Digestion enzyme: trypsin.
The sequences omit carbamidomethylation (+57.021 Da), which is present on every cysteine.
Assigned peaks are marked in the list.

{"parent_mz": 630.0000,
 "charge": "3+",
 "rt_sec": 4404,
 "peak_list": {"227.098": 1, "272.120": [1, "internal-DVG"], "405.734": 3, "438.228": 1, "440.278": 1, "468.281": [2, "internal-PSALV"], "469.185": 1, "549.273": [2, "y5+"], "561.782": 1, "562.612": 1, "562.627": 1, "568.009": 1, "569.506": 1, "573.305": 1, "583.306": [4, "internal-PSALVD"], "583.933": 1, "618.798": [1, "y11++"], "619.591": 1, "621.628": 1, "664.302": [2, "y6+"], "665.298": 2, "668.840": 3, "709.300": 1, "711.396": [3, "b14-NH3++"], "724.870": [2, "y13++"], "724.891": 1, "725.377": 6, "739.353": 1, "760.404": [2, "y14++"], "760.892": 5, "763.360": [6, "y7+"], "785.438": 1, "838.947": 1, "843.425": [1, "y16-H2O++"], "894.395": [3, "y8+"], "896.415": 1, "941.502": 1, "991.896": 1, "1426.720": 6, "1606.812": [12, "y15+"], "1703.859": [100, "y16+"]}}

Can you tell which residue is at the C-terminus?
The residue is lysine (K).

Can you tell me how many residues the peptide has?
It has 18 residues.

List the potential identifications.
1. ALPSALVDKVMVDVGDMK, secure, 99%

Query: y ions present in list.
y5, y6, y7, y8, y11, y13, y14, y15 and y16.

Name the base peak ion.
Peak m/z 1703.859 -> y16+: the last 16 residues (PSALVDKVMVDVGDMK), charge 1+.